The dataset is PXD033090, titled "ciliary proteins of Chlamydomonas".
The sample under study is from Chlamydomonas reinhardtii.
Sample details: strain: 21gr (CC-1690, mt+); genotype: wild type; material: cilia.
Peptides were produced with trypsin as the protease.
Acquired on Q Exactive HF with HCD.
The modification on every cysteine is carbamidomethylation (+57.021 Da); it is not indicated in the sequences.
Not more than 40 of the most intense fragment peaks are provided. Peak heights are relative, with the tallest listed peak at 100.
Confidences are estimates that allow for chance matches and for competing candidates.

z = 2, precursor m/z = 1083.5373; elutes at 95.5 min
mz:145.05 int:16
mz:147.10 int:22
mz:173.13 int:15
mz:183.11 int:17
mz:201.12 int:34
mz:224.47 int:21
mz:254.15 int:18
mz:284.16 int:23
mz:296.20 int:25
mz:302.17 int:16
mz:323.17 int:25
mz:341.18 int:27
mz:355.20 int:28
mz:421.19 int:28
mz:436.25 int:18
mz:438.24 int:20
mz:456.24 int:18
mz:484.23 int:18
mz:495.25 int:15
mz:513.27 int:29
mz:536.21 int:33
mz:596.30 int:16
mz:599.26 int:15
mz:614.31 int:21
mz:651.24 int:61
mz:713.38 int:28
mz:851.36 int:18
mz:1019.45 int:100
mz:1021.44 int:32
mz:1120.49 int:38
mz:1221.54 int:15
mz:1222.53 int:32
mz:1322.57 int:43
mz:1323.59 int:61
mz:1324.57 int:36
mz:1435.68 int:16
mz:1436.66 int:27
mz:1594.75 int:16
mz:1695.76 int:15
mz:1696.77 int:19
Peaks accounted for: 421.19 [y3 +CNK] | 536.21 [y4 +D] | 651.24 [y5 +D] | 851.36 [y7 +TV] | 1019.45 [y9 +PA] | 1120.49 [y10 +T] | 1221.54 [y11 +T] | 1322.57 [y12 +T] | 1435.68 [y13 +I] | 201.12 [b2 +VT] | 183.11 [b2-H2O] | 296.20 [b3-H2O] | 713.38 [b8-H2O] | 173.13 [a2] | 284.16 [int(TLS-H2O)] | 302.17 [int(TLS)] | 599.26 [int(PATVDD)]
Top candidate: VTLSATGTITTTPATVDDCNK (prob. 0.99)
Modifications: only the fixed ones
Precursor mass error: +3.6 ppm
Precursor neutral mass: 2165.060 Da
Order taken from the database: V1-T2, L3-T8, P13-A14, T15-V16, C19-K21